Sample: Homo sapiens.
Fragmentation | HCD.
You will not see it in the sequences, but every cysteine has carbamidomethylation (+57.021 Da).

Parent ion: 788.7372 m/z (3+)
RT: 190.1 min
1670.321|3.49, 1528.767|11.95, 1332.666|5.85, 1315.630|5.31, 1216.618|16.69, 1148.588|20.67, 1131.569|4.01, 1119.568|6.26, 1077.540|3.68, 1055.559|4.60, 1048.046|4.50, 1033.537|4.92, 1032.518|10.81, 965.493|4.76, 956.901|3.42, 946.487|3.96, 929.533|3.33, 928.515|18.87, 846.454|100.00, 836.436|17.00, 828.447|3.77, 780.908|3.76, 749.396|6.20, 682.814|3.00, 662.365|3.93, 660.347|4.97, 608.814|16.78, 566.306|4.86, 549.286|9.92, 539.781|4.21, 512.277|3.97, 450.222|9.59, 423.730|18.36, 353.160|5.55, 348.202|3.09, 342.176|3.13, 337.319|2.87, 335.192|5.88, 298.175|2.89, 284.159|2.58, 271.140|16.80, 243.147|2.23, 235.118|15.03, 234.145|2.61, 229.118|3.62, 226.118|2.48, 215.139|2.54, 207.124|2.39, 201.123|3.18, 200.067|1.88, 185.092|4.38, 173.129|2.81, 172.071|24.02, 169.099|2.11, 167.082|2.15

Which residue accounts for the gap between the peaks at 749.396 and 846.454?
Gap of 97.058 observed, consistent with residue mass 97.053 for proline (P).

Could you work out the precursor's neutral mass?
The value is 2363.190 Da, the product of (m/z − 1.00728) and 3.

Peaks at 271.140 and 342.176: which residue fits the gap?
For a gap of 71.036, the match is alanine (A), with residue mass 71.037.

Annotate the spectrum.
| m/z | ion |
|---|---|
| 234.15 | y2 +SK |
| 335.19 | y3 +T |
| 450.22 | y4 +D |
| 549.29 | y5 +V |
| 662.37 | y6 +L |
| 749.40 | y7 +S |
| 846.45 | y8 +P |
| 423.73 | y8^2+ |
| 1032.52 | y9 +W |
| 1119.57 | y10 +S |
| 1216.62 | y11 +P |
| 608.81 | y11^2+ |
| 1528.77 | y15 |
| 172.07 | b2 +GN |
| 271.14 | b3 +V |
| 342.18 | b4 +A |
| 836.44 | b8 |
| 1077.54 | b11 +PGS |
| 1148.59 | b12 +A |
| 1332.67 | b14 +PS |
| 828.45 | y8-H2O |
| 1131.57 | b12-NH3 |
| 1315.63 | b14-NH3 |
| 243.15 | a3 |
| 167.08 | int PS-H2O |
| 173.13 | int SL-CO |
| 185.09 | int PS |
| 201.12 | int SL |
| 207.12 | int PH-CO |
| 235.12 | int PH |
| 298.18 | int PSL |
| 348.20 | int PHL |

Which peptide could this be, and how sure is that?
GNVAFPHLPGSAPSWPSLVDTSK
Assignment confidence: firm
Next best: none found

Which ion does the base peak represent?
At m/z 846.454 the ion is y8, which denotes the last 8 residues (PSLVDTSK), charge 1+.

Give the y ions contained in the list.
y2, y3, y4, y5, y6, y7, y8, y9, y10, y11 and y15.

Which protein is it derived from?
Pre-mRNA 3'-end-processing factor FIP1 (FIP1L1, Q6UN15), residues 427 to 449.